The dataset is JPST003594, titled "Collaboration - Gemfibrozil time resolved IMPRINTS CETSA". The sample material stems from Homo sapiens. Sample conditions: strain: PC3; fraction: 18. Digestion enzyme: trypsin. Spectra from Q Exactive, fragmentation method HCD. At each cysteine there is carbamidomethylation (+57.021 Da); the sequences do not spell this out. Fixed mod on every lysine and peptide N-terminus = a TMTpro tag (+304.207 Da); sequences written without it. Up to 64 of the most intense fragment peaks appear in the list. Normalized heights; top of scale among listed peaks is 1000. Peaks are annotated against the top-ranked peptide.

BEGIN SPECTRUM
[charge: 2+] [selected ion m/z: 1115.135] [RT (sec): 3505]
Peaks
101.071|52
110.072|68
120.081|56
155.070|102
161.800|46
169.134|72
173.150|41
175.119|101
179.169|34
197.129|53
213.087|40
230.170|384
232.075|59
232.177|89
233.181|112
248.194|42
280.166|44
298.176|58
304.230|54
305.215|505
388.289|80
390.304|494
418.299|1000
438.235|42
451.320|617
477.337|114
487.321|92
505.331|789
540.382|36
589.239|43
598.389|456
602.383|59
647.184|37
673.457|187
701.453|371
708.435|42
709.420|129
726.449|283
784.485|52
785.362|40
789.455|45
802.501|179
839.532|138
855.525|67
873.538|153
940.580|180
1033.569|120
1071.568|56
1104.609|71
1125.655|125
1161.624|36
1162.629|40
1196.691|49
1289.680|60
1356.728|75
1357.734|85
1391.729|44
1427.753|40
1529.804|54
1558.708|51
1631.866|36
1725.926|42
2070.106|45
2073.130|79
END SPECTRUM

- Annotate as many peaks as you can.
  101.071: immonium Q; 120.081: immonium F; 169.134: internal-PV-CO; 197.129: internal-PV; 232.075: internal-AC; 280.166: internal-PVT-H2O; 298.176: internal-PVT; 305.215: intact tag; 390.304: a1; 418.299: b1; 451.320: y1; 477.337: a2; 487.321: b2-H2O; 505.331: b2; 598.389: y2; 602.383: b3; 673.457: a4; 701.453: b4; 708.435: y3-H2O; 709.420: y3-NH3; 726.449: y3; 784.485: b5-H2O; 802.501: b5; 839.532: y4; 855.525: b6-H2O; 873.538: b6; 940.580: y5; 1033.569: b7; 1104.609: b8; 1125.655: y7; 1161.624: b9; 1162.629: b9 iso1; 1196.691: y8; 1289.680: b10; 1356.728: y9; 1357.734: y9 iso1; 1427.753: y10; 1631.866: b13

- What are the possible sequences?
  1) LSPVTACAGQTLQFK | 99%

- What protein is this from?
  NHL repeat-containing protein 2 (NHLRC2, Q8NBF2), residues 603 to 617.

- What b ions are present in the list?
  b1, b2, b3, b4, b5, b6, b7, b8, b9, b10 and b13.

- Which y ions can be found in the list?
  y1, y2, y3, y4, y5, y7, y8, y9 and y10.

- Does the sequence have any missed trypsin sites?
  It has none.